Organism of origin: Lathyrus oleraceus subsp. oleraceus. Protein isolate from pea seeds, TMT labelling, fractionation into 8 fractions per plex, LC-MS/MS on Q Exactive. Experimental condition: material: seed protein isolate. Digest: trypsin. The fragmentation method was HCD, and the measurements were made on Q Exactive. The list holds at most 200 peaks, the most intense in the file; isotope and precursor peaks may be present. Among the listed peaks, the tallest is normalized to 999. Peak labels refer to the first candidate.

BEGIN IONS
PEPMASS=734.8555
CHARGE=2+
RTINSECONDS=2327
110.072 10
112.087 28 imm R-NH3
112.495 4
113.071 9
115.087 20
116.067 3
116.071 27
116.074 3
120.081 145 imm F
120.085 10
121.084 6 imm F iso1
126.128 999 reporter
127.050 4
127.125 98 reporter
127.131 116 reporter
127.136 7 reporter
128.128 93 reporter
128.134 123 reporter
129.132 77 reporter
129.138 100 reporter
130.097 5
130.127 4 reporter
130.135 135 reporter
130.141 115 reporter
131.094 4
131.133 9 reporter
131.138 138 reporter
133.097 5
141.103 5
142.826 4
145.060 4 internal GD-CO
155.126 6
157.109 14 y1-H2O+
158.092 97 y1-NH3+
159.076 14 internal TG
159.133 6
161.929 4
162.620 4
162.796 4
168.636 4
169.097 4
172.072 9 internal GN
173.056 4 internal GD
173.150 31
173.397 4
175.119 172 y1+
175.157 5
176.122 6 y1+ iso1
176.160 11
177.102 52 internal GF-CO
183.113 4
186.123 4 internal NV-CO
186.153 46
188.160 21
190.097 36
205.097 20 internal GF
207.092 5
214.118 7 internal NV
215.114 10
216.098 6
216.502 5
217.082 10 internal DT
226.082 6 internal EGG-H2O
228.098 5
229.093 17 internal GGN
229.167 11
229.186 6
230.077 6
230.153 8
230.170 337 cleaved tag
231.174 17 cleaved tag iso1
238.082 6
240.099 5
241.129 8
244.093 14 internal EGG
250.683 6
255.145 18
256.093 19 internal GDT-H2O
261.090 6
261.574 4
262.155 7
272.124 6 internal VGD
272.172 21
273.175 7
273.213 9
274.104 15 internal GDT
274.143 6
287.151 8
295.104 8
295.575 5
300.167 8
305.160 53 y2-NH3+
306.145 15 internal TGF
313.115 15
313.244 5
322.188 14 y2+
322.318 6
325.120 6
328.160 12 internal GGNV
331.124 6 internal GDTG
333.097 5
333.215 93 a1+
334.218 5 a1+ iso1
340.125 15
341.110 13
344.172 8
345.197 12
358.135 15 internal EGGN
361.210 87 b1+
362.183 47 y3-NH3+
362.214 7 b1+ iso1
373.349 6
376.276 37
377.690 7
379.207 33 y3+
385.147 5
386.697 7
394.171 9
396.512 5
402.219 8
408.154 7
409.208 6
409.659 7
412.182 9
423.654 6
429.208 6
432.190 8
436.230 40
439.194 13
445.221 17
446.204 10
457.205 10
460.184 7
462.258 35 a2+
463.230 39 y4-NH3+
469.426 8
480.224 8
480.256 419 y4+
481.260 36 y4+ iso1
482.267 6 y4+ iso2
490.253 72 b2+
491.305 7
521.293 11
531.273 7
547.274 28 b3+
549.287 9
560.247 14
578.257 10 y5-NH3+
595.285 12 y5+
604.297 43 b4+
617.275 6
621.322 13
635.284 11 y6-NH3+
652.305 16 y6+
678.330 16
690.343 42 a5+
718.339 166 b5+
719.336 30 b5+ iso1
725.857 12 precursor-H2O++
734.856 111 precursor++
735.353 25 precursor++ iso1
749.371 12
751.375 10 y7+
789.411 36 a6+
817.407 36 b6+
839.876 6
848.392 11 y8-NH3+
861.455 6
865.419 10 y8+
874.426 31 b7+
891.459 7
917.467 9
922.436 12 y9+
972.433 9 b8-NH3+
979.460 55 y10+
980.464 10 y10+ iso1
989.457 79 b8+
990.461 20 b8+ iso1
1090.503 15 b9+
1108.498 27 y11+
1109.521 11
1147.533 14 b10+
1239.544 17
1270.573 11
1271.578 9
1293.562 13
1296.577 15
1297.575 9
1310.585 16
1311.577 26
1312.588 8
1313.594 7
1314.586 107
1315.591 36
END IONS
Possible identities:
#1 (+229.16)-MEGGNVGDTGFR 0.99
Modified residues: a TMT 6/10/11-plex tag on the N-terminus
Formula: C58[13C]4H98N17[15N]O21S
Mass error: -1.0 ppm
Intensity explained: 80%
Organism: Pisum sativum